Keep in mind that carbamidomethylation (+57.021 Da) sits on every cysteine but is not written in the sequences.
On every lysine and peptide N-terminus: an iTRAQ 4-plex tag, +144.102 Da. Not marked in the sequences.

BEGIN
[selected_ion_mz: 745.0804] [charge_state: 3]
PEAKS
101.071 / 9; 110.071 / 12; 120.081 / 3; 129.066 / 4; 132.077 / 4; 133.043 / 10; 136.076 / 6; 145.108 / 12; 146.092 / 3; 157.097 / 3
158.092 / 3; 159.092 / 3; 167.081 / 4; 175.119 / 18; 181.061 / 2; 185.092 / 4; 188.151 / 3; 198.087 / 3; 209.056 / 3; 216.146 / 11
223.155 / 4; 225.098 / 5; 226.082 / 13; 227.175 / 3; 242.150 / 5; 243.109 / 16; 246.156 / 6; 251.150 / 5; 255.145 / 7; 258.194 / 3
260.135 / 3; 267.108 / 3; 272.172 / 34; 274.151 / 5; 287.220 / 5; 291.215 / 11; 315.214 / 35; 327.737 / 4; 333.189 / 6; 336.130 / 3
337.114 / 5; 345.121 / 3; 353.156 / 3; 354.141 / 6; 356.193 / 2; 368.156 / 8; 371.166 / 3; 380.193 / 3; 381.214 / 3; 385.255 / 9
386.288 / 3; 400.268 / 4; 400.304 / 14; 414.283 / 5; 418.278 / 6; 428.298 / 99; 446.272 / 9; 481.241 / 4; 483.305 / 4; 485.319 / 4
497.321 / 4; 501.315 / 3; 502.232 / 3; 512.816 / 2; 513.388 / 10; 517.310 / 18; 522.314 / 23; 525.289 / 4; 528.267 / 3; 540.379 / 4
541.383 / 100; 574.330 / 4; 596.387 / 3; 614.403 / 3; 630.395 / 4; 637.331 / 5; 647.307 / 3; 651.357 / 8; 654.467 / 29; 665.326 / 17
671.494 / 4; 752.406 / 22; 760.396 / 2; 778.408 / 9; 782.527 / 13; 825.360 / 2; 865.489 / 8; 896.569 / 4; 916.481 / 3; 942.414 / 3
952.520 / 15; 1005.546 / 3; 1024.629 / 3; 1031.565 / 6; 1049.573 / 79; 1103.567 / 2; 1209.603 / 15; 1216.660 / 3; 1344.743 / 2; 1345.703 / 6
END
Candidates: {"AVLLLQNQCPSITEHIPR": "secure"}
Chemical formula: C95[13C]3H165N28[15N]O28S | Theoretical neutral mass: 2232.2171 Da | Explained intensity: 75% | Backbone bonds with an ion: 17 of 17 | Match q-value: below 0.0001 | Neutral mass: 2232.219 Da | Order taken from the database: none
Peak labels: b4 = 541.383, b3 = 428.298, y9 = 1049.573, b2 = 315.214, y2 = 272.172, b5 = 654.467, y4 = 522.314, y6 = 752.406, y1 = 175.119, int. PSITEH = 665.326, int. QN = 243.109, y8 = 952.520, y10 = 1209.603, a3 = 400.304, b6 = 782.527, immonium H = 110.071, cleaved tag = 145.108, b1 = 216.146, a4 = 513.388, immonium C(cam) = 133.043, y3 = 385.255, immonium Q = 101.071, y5 = 651.357, int. TEH = 368.156, y7 = 865.489, y2-NH3 = 255.145, y9-H2O = 1031.565, a2 = 287.220, int. LQ = 242.150, int. HI = 251.150, int. PS = 185.092, int. ITEH = 481.241, b7 = 896.569, int. HI-CO = 223.155, y9^2+ = 525.289, int. PS-H2O = 167.081, a1 = 188.151, b8 = 1024.629, int. EH = 267.108, int. PSITE = 528.267, int. QNQ = 371.166, int. LL = 227.175, int. CPS = 345.121, int. PS-CO = 157.097, b15-NH3^2+ = 916.481, y1-NH3 = 158.092, int. EHI = 380.193, int. LQN = 356.193

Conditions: The sample under study is from Mus musculus. The peptides come from proteins digested with trypsin. Measured on Q Exactive.